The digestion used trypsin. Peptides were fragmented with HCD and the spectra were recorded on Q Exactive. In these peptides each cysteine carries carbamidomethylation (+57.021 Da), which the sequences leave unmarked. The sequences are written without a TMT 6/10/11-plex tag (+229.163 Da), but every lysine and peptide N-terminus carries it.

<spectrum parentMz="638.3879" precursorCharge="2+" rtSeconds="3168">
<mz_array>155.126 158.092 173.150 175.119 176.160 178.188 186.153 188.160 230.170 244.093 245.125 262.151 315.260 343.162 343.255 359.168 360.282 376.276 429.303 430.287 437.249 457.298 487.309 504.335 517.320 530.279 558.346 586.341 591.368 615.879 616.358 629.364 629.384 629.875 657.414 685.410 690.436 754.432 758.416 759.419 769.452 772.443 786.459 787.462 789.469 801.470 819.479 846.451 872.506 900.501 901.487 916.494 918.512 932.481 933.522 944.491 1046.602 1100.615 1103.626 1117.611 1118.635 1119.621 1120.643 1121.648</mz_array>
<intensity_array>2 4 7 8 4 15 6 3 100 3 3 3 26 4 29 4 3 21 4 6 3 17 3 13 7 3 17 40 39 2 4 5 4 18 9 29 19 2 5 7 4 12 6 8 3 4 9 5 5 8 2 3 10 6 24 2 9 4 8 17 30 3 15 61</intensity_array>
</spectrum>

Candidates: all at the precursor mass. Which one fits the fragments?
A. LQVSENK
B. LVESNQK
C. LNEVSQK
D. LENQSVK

Best fit: C
Per candidate, the matched b and y ions number 6 for A, 6 for B, 12 for C and 6 for D.

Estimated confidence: firm, 99%
Assigned peaks: 230.170 -> tag ion; 244.093 -> internal-NE; 315.260 -> a1; 343.162 -> internal-NEV; 343.255 -> b1; 376.276 -> y1; 429.303 -> a2; 457.298 -> b2; 487.309 -> y2-NH3; 504.335 -> y2; 558.346 -> a3; 586.341 -> b3; 591.368 -> y3; 629.384 -> parent-H2O^2+; 629.875 -> parent-NH3^2+; 657.414 -> a4; 685.410 -> b4; 690.436 -> y4; 754.432 -> b5-H2O; 772.443 -> b5; 801.470 -> y5-H2O; 819.479 -> y5; 872.506 -> a6; 900.501 -> b6; 916.494 -> y6-NH3; 933.522 -> y6
Probable second peptide in the scan: LSSPATLNSR (2+), giving 175.119 -> y1; 262.151 -> y2; 430.287 -> b2; 517.320 -> b3; 758.416 -> y7; 786.459 -> b6; 932.481 -> y9; 1100.615 -> b9